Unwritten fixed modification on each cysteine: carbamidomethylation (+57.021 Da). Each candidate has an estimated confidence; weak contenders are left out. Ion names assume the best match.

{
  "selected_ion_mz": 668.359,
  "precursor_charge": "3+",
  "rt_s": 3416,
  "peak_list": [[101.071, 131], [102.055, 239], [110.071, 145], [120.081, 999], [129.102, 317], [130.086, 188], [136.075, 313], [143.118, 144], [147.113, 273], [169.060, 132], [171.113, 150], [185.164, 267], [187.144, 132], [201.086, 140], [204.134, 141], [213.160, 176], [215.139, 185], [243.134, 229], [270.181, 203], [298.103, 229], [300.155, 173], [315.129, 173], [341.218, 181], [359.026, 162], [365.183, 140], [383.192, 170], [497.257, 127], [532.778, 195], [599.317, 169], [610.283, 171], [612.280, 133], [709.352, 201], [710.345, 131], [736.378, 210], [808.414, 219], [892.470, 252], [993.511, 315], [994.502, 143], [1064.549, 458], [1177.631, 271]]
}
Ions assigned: 147.113: y1, 204.134: y2, 599.317: y5, 736.378: y6, 892.470: y8, 993.511: y9, 497.257: y9²⁺, 1064.549: y10, 532.778: y10²⁺, 1177.631: y11, 315.129: b3, 129.102: y1-H2O, 130.086: y1-NH3, 169.060: b2-NH3, 298.103: b3-NH3, 610.283: b6-H2O, 709.352: b7-H2O, 808.414: b8-H2O, 101.071: a1, 143.118: int AV-CO, 171.113: int AV, 185.164: int VI-CO, 201.086: int EA, 213.160: int VI, 215.139: int EI-CO, 243.134: int EI, 270.181: int AVV, 300.155: int GEI, 102.055: imm. E, 110.071: imm. H, 120.081: imm. F
Rank 1: QGEIEAVVIATGVHTFFGK
Estimated probability: 90%
Alternatives: QGELEAVVIATGVHTFFGK (5%)
Leucine and isoleucine cannot be told apart here.
Molecular formula: C92H143N23O27
Matched intensity: 83%
Bond coverage: 9 of 18
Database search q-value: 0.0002
Neutral mass: 2002.055 Da

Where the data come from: The sample under study is from Nicotiana benthamiana. Digestion enzyme: trypsin. Mass spectrometer: Q Exactive.